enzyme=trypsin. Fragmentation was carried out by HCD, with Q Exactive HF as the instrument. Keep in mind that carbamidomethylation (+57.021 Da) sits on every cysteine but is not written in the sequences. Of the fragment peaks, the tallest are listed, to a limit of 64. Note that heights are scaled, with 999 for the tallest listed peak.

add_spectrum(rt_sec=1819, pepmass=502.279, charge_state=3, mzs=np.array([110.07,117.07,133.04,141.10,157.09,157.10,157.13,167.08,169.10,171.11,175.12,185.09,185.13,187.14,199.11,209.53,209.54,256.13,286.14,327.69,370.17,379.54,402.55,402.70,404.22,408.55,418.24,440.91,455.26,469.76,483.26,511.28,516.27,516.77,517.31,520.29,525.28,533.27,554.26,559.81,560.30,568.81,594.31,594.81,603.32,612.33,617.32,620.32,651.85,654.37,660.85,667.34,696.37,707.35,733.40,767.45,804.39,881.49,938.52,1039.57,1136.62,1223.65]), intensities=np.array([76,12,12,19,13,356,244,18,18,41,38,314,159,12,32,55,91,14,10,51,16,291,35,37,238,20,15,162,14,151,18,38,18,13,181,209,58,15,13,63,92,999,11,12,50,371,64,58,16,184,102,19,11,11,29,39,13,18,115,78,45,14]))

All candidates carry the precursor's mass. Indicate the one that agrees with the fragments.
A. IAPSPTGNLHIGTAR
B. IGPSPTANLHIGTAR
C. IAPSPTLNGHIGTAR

Choose A, IAPSPTGNLHIGTAR.

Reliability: 0.99
Annotation: 110.07: Imm-H | 141.10: int. AP-CO | 157.10: int. PS-CO | 157.13: a2 | 167.08: int. PS-H2O | 169.10: int. AP | 171.11: int. IG | 175.12: y1 | 185.09: int. PS | 185.13: b2 | 199.11: int. PT | 256.13: int. APS | 286.14: int. SPT | 327.69: y6^2+ | 370.17: int. PTGN | 404.22: y4 | 408.55: y12^3+ | 440.91: y13^3+ | 469.76: y9^2+ | 483.26: int. PTGNL | 511.28: y10-H2O^2+ | 517.31: y5 | 520.29: y10^2+ | 554.26: int. PSPTGN | 559.81: y11-H2O^2+ | 560.30: y11-NH3^2+ | 568.81: y11^2+ | 603.32: y12-H2O^2+ | 612.33: y12^2+ | 620.32: int. PTGNLH | 651.85: y13-H2O^2+ | 654.37: y6 | 660.85: y13^2+ | 696.37: y14^2+ | 767.45: y7 | 881.49: y8 | 938.52: y9 | 1039.57: y10 | 1136.62: y11 | 1223.65: y12